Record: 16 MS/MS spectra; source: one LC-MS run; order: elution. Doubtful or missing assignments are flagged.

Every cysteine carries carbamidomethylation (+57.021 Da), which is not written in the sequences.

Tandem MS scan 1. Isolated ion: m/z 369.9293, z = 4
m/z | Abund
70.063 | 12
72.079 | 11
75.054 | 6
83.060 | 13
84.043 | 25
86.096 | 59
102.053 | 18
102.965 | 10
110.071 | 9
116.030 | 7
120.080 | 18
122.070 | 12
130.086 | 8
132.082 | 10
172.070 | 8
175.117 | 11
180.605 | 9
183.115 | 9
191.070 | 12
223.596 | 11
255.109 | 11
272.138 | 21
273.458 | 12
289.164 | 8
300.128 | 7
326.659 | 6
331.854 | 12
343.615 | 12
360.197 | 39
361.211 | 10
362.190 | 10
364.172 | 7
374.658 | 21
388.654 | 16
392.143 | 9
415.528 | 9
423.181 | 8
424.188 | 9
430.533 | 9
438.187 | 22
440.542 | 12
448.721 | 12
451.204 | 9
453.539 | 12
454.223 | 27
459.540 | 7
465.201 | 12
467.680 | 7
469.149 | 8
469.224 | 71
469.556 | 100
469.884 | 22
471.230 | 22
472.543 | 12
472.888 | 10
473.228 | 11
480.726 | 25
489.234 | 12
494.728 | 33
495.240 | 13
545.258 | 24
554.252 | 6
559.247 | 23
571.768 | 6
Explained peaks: no ion series assigned
ID: no confident match

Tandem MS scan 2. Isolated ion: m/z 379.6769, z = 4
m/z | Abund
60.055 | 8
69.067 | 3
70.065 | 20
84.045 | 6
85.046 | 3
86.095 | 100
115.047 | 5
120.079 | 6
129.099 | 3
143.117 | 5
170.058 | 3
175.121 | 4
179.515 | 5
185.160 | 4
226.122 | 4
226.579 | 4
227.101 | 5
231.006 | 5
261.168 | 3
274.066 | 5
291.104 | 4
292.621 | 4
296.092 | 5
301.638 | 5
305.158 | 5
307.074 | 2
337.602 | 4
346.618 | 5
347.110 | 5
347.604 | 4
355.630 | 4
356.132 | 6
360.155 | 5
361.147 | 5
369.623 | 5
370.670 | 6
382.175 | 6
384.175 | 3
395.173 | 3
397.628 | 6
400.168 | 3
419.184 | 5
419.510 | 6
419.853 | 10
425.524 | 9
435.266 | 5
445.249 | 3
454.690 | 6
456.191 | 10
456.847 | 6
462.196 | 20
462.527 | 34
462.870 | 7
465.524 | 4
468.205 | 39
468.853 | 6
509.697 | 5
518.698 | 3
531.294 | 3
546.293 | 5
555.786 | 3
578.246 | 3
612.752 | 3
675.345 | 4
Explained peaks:
ion	m/z
y1 +R	175.121
y3 +IF	435.266
y4(2+) +E[+37.9469]	301.638
y8(3+)	382.175
y10(3+) +EE	468.205
y2-NH3	305.158
imm E-H2O	84.045
imm L/I	86.095
imm F	120.079
ID: LEEQEREEIFR and a calcium ion in place of two protons (+37.947 Da), position not fixed by the fragments, 85%

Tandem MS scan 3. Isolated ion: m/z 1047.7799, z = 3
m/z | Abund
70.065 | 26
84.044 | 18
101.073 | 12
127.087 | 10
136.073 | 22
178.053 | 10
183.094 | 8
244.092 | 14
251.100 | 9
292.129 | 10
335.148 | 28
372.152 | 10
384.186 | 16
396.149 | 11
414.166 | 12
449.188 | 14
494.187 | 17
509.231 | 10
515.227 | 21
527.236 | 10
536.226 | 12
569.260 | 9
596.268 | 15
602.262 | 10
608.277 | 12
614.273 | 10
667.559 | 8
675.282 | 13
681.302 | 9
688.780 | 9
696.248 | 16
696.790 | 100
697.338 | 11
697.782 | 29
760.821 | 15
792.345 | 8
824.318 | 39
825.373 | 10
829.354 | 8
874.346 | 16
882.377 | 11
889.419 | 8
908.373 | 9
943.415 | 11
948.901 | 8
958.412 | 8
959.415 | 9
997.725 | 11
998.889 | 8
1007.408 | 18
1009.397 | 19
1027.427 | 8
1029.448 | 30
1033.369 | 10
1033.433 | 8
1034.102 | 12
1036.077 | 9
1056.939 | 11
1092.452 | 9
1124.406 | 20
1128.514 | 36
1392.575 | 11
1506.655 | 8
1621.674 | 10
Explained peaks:
ion	m/z
y2 +CR	335.148
y3 +N	449.188
y4 +S	536.226
y5 +C	696.248
y6 +Q	824.318
y8 +GQ	1009.397
y9 +D	1124.406
y11 +PK[+43.0058]	1392.575
y11(2+)	696.790
y12(2+) +Q	760.821
y14(2+) +QD	882.377
y16(2+) +SY	1007.408
y17(2+) +V	1056.939
y18(2+) +A	1092.452
b4	414.166
b5 +L	527.236
b6 +S	614.273
b8 +SQ	829.354
b9 +E	958.412
b10 +A	1029.448
b11 +V	1128.514
b14 +SYQ	1506.655
b15 +D	1621.674
y16-NH3(2+)	998.889
b4-H2O	396.149
b5-H2O	509.231
b6-H2O	596.268
internal QD	244.092
internal SY	251.100
internal YQ	292.129
internal QDQ	372.152
internal PK[+43.0058]D	384.186
internal SYQD	494.187
imm P	70.065
imm E-H2O	84.044
imm Y	136.073
b9 isotope	959.415
ID: NPDSLSSQEAVSYQDQPK[+43.0058]DGQQCSNCR, 90%

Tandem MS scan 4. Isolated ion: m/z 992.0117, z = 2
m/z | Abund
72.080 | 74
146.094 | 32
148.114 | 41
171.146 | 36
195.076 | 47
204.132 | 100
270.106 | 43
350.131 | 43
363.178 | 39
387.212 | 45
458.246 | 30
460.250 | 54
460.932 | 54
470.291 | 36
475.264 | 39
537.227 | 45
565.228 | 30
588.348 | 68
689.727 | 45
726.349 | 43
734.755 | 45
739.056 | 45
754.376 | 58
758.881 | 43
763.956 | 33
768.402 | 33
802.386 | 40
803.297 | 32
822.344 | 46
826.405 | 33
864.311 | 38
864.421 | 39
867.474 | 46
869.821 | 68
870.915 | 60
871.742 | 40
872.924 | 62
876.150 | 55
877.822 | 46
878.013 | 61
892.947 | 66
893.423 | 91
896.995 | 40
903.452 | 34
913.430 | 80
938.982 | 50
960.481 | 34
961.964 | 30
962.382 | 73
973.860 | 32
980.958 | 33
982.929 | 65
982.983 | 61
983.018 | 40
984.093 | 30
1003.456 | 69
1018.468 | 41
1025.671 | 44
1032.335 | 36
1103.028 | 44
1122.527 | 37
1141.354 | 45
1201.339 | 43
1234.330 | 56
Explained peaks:
ion	m/z
y2 +GK	204.132
y4 +RD	475.264
y5 +I	588.348
y8 +GEE	903.452
y9 +N[+0.9840]	1018.468
y16(2+)	864.421
y17(2+) +G	892.947
prec-H2O(2+)	982.983
imm V	72.080
ID: VVGPDGEVIVN[+0.9840]GEEIRDGK, 55%

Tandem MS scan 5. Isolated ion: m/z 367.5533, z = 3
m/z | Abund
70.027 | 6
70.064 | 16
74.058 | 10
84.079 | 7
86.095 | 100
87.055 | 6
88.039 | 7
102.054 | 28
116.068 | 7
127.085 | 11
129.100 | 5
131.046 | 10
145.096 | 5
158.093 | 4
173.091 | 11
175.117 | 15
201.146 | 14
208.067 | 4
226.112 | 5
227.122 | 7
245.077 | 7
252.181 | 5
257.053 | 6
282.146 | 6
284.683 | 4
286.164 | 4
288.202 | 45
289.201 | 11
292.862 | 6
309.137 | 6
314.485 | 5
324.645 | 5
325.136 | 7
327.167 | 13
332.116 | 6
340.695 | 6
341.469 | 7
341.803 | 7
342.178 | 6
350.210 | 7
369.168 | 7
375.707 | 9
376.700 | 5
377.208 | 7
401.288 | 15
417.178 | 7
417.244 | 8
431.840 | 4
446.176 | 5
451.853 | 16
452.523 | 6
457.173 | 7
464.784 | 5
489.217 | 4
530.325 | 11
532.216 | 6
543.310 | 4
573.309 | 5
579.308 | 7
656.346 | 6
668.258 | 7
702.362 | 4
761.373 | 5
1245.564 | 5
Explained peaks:
ion	m/z
y1 +R	175.117
y2 +I	288.202
y3 +L	401.288
y3(2+)	201.146
y4 +E	530.325
y7(2+) +K[+43.0058]LN	464.784
b2 +TA	173.091
b5(2+) +K[+43.0058]LN	286.164
y1-NH3	158.093
b3-NH3	327.167
b6-NH3(2+)	342.178
a2	145.096
imm L/I	86.095
imm N	87.055
imm E	102.054
ID: TAK[+43.0058]LNELIR, 85%

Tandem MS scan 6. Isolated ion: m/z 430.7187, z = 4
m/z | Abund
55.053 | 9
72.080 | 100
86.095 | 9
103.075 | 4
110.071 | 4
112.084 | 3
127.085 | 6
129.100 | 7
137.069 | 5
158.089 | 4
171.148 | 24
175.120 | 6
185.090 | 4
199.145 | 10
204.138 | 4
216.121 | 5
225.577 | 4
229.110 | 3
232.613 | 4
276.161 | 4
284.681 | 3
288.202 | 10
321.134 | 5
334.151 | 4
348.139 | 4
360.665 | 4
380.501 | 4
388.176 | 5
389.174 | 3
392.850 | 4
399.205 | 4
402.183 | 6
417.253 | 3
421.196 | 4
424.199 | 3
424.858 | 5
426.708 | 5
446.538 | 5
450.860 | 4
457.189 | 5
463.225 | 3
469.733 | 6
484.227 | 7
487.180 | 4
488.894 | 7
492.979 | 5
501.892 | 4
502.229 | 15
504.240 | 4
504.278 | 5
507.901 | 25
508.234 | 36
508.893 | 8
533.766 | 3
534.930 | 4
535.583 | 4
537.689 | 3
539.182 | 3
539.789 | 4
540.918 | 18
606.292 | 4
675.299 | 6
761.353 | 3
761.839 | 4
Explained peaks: no ion series assigned
ID: no confident match

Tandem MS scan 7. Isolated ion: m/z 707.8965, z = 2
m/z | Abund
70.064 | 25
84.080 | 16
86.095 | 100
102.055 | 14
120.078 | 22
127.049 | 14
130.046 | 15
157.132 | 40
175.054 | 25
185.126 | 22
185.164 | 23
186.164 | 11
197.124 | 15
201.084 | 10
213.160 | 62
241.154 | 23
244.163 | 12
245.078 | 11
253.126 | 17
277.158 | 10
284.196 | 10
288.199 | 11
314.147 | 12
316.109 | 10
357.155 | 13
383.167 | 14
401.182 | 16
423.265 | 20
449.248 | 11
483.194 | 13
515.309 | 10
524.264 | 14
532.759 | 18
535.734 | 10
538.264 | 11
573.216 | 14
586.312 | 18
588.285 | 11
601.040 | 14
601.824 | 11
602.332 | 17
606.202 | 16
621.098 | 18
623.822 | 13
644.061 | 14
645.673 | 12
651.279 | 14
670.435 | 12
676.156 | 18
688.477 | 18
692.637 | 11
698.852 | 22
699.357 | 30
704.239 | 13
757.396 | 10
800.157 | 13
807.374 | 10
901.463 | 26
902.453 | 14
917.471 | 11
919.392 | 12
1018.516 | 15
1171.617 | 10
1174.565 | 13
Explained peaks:
ion	m/z
y2 +PK	244.163
y5 +GTL	515.309
y9	917.471
y10 +T	1018.516
y12(2+) +AI	601.824
b2 +VI	213.160
b3 +A	284.196
b12	1171.617
a2	185.164
imm P	70.064
imm K-NH3	84.080
imm L/I	86.095
ID: VIAITPPADGTLPK + a sodium ion in place of a proton (+21.982 Da) (site open), 40%

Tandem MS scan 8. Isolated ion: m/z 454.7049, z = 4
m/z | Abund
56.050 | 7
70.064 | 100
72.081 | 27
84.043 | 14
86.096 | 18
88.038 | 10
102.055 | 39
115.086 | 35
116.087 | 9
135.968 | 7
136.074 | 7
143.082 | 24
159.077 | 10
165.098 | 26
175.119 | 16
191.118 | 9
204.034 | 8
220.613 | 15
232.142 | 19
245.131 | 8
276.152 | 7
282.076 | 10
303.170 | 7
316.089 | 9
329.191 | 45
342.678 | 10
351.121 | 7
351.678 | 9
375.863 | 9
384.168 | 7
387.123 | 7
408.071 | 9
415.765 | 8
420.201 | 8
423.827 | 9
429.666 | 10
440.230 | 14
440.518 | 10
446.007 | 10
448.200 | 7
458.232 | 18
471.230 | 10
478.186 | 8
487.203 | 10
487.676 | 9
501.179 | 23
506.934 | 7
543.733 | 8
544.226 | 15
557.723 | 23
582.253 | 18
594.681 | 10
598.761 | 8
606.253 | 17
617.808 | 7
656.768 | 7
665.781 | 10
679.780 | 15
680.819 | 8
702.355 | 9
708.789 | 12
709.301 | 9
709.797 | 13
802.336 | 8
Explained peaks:
ion	m/z
y1 +R	175.119
y2 +G	232.142
y3 +P	329.191
y3(2+)	165.098
y4 +E	458.232
y6 +PF	702.355
y6(2+)	351.678
y10(2+)	598.761
b2 +AA	143.082
y4-H2O	440.230
y4-H2O(2+)	220.613
y6-H2O(2+)	342.678
a2	115.086
imm P	70.064
imm V	72.081
imm E-H2O	84.043
imm L/I	86.096
imm D	88.038
imm E	102.055
imm Y	136.074
ID: AAADAGYDVEIPFEPGR, carrying a potassium ion in place of a proton (+37.956 Da) at an undetermined site, 40%

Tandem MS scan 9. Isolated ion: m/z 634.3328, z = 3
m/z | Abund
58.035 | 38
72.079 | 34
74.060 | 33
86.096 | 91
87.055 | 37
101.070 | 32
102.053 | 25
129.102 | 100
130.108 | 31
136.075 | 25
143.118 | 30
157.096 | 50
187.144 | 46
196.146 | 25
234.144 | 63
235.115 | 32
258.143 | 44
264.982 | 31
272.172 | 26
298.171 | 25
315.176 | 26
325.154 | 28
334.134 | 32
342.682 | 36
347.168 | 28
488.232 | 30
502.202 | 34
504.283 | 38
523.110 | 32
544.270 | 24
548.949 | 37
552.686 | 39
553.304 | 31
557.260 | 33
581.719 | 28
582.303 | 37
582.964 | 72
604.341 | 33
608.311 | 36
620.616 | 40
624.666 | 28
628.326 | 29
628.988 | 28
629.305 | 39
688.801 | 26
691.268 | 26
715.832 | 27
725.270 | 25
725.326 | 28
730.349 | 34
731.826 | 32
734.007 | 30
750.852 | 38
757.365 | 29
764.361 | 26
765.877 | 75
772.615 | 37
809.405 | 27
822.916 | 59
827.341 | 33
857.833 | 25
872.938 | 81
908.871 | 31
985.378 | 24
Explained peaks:
ion	m/z
y1(2+) +K	74.060
y2 +S	234.144
y9(2+)	504.283
y13(2+)	730.349
y14(2+) +A	765.877
y16(2+) +TI	872.938
b2 +GV	157.096
b3 +T	258.143
y14-NH3(2+)	757.365
a2	129.102
prec-H2O(3+)	628.326
imm V	72.079
imm L/I	86.096
imm E	102.053
ID: GVTIADIVSPTLHVPESK with a potassium ion in place of a proton (+37.956 Da) (unlocalised), 40%

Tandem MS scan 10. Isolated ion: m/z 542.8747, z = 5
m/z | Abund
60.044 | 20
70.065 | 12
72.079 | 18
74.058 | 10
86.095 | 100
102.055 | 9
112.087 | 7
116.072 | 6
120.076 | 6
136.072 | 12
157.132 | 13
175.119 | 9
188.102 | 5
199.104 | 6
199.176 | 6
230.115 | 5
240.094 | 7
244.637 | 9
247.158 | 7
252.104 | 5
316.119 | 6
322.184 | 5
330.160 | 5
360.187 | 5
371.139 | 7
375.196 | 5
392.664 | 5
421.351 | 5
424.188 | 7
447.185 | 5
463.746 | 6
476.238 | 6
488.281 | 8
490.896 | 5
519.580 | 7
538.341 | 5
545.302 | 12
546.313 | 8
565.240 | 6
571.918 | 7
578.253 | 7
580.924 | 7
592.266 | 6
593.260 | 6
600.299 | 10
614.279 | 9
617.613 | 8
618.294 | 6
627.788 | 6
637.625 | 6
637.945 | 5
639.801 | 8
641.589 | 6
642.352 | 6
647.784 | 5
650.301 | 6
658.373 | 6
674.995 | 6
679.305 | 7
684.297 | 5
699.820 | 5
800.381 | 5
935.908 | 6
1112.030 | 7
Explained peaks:
ion	m/z
y1 +R	175.119
y3 +AE	375.196
y3(2+)	188.102
y4 +L	488.281
y5 +G	545.302
y6 +L	658.373
y11(2+)	614.279
b8(2+)	463.746
b20(2+)	1112.030
a2	157.132
imm S	60.044
imm P	70.065
imm V	72.079
imm L/I	86.095
imm E	102.055
imm R-NH3	112.087
ID: LAELLDRDEVSIEGFTPELGLAER with a calcium ion in place of two protons (+37.947 Da) (unlocalised), 25%

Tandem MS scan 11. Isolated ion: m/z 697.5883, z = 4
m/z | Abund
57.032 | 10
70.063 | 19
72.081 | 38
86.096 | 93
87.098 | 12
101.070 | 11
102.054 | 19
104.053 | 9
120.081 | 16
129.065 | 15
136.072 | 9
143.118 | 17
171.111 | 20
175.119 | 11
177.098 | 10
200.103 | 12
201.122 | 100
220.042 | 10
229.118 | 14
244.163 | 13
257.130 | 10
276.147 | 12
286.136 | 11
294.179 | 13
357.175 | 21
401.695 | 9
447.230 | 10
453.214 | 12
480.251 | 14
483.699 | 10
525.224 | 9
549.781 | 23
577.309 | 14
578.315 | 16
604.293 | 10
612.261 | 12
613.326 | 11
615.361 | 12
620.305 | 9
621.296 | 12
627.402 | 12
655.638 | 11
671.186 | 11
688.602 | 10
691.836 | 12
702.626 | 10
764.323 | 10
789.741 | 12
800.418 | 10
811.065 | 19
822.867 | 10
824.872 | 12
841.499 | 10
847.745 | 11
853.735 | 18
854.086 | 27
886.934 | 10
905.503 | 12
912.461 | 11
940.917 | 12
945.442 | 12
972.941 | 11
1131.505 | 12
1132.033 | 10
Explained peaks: no ion series assigned
ID: no reliable match

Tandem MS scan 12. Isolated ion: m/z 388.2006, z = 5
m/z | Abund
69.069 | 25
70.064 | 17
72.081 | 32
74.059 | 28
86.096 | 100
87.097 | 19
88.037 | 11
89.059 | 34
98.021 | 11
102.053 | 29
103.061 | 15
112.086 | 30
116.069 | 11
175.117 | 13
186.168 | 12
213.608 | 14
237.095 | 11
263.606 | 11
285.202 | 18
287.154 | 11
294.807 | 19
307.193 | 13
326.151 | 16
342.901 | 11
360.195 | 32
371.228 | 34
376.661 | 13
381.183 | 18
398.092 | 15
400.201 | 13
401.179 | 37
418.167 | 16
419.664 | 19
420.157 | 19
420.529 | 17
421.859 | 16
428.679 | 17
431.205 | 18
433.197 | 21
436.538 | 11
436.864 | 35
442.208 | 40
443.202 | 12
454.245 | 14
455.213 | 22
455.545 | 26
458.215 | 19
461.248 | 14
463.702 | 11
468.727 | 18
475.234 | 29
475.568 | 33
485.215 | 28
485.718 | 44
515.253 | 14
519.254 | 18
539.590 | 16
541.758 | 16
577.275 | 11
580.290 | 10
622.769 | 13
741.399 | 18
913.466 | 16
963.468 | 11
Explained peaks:
ion	m/z
y1 +R	175.117
y3 +GQ	360.195
y4 +T	461.248
y7(2+) +E[+37.9559]DL	428.679
y8(2+) +L	485.215
y9(2+) +I	541.758
b3 +DRE	401.179
b6 +IVQ	741.399
y7-NH3(2+)	420.157
a1	88.037
imm V	72.081
imm T	74.059
imm L/I	86.096
imm E	102.053
imm R-NH3	112.086
ID: DREIVQNILEDLTGQR with a potassium ion in place of a proton (+37.956 Da) (unlocalised), 45%; DRELVQNILEDLTGQR, carrying a potassium ion in place of a proton (+37.956 Da) at an undetermined site, 45%

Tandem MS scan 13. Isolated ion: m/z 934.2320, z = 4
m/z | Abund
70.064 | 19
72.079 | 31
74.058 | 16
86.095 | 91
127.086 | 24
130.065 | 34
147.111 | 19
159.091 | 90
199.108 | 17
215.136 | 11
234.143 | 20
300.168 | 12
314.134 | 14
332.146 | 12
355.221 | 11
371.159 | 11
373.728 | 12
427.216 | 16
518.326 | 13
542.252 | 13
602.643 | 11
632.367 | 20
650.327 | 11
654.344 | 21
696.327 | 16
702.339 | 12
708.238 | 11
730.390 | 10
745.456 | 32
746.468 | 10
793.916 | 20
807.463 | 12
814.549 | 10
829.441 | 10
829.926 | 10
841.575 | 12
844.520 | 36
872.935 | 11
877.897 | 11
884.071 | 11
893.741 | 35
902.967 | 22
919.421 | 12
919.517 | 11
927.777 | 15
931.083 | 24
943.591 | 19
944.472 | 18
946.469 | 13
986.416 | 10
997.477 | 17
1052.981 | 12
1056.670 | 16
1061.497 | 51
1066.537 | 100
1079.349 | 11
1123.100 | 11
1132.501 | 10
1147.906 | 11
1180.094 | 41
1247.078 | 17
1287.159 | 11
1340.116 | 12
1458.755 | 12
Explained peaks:
ion	m/z
y1 +K	147.111
y1(2+)	74.058
y2 +S	234.143
y4 +K[+43.0058]L	518.326
y5 +N	632.367
y6 +L	745.456
y7 +V	844.520
y8 +V	943.591
y9 +L	1056.670
b13	1458.755
b14(2+) +Q	793.916
b17(2+) +AM[+15.9949]S	946.469
b19(2+) +TE	1061.497
b19-NH3(2+)	1052.981
internal PT	199.108
internal WL	300.168
imm P	70.064
imm V	72.079
imm L/I	86.095
imm W	159.091
ID: IDVHYNPGHIQAIQAM[+15.9949]STEPTGDWLVVLNK[+43.0058]LSK, 35%

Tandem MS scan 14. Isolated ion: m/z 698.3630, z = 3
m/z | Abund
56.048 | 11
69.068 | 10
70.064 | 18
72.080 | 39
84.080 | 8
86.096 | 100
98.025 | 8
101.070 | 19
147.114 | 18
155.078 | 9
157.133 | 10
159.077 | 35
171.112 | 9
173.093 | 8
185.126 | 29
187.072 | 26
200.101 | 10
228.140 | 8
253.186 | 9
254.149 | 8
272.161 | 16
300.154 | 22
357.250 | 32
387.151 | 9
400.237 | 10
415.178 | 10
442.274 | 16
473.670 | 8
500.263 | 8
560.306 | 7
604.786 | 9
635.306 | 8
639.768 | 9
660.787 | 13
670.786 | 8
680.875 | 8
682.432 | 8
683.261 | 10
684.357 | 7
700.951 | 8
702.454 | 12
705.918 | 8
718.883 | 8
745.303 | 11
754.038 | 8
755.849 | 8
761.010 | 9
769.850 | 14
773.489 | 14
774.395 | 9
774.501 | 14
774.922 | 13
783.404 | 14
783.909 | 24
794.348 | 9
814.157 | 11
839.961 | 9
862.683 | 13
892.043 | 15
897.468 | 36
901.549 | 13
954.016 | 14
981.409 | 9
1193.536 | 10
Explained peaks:
ion	m/z
y1 +K	147.114
y3 +PI	357.250
y6 +FVV	702.454
y7 +A	773.489
y8 +Q	901.549
y13(2+)	718.883
y14(2+) +E	783.404
y15(2+) +I	839.961
y16(2+) +D	897.468
y17(2+) +L	954.016
b2 +DA	187.072
b3 +L	300.154
b4 +D	415.178
y14-H2O(2+)	774.395
a2	159.077
a3	272.161
internal AL-CO	157.133
internal AL	185.126
internal QA	200.101
imm P	70.064
imm V	72.080
imm K-NH3	84.080
imm L/I	86.096
imm Q	101.070
y14(2+) isotope	783.909
ID: DALDIEEGDLVQAFVVPIK plus a sodium ion in place of a proton (+21.982 Da), site not determined, 90%

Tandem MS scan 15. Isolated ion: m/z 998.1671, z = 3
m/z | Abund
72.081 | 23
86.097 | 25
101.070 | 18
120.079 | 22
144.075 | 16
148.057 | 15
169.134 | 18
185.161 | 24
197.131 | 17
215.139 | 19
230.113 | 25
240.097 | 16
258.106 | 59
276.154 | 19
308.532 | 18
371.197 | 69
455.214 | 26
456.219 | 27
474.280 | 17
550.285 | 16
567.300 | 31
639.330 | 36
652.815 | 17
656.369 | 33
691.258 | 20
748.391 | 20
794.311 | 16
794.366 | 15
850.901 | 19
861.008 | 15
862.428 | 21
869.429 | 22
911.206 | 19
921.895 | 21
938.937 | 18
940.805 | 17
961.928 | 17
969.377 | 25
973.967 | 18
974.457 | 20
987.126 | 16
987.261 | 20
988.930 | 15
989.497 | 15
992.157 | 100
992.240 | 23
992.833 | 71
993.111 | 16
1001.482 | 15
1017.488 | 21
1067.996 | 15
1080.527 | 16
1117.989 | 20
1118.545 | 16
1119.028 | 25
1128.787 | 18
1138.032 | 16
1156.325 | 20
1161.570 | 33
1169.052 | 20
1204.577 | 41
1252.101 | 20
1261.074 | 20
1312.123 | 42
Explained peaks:
ion	m/z
y2 +EK	276.154
y6	748.391
y7 +N	862.428
y10 +DAL	1161.570
y17(2+)	973.967
y18(2+) +S	1017.488
y19(2+) +T	1067.996
y20(2+) +T	1118.545
y21(2+) +T	1169.052
y22(2+) +A	1204.577
b2 +QE	258.106
b3 +L	371.197
b6 +TLA	656.369
y23-H2O(2+)	1252.101
b2-H2O	240.097
b4-NH3	455.214
b6-NH3	639.330
a1	101.070
a2	230.113
prec-H2O(3+)	992.157
internal LT	215.139
imm V	72.081
imm L/I	86.097
imm F	120.079
ID: QELTLATTTSTYDTGLLDALNPVFEEK + a sodium ion in place of a proton (+21.982 Da) (site open), 40%

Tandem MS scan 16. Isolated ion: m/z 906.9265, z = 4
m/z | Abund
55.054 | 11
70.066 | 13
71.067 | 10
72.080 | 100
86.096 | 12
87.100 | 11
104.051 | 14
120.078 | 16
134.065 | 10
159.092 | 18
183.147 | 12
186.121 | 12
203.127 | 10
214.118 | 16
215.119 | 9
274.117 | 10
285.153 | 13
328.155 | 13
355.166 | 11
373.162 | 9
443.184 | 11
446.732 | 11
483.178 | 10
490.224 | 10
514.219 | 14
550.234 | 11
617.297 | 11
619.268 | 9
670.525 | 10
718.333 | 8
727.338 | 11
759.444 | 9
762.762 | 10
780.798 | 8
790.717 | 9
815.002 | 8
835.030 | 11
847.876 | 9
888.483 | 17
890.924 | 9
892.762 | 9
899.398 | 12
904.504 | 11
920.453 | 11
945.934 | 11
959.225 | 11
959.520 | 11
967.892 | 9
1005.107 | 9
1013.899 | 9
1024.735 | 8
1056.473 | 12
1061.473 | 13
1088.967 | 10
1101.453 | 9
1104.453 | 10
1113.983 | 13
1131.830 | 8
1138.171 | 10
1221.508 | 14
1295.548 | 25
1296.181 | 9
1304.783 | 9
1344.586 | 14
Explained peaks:
ion	m/z
y4	490.224
y5 +E	619.268
y6 +V	718.333
y20(2+)	1221.508
y22(2+) +VF	1344.586
b2 +VN	214.118
b3 +N	328.155
b4 +D	443.184
b7 +GLN	727.338
b5-NH3	483.178
b9-NH3	920.453
a2	186.121
internal GLN	285.153
imm P	70.066
imm V	72.080
imm L/I	86.096
imm M	104.051
imm W	159.092
ID: VNNDGLNPIVFSEFATYLDVMQQSWVENNDK and a potassium ion in place of a proton (+37.956 Da), position not fixed by the fragments, 40%

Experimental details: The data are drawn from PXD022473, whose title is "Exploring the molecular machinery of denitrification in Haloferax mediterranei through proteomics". The sample analysed here came from Haloferax mediterranei ATCC 33500. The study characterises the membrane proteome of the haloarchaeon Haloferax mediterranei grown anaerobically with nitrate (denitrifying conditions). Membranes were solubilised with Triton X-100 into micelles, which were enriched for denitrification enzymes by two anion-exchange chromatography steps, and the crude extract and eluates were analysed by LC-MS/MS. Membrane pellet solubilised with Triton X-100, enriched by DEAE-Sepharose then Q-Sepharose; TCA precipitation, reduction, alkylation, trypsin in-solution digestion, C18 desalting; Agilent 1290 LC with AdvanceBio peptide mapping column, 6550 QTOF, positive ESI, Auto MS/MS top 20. Sample details: strain: R-4 (ATCC 33500); material: membrane fraction (detergent micelles); genotype: wild type; treatment: anaerobic with 50 mM nitrate (denitrifying); time: 6 days anaerobic incubation; medium: 20% salt water with 0.5% yeast extract; extract: Triton X-100 solubilised membrane proteins; method: reversed-phase peptide LC, positive ESI QTOF, Auto MS/MS. Digestion protease: trypsin. For these spectra the fragmentation method was CID.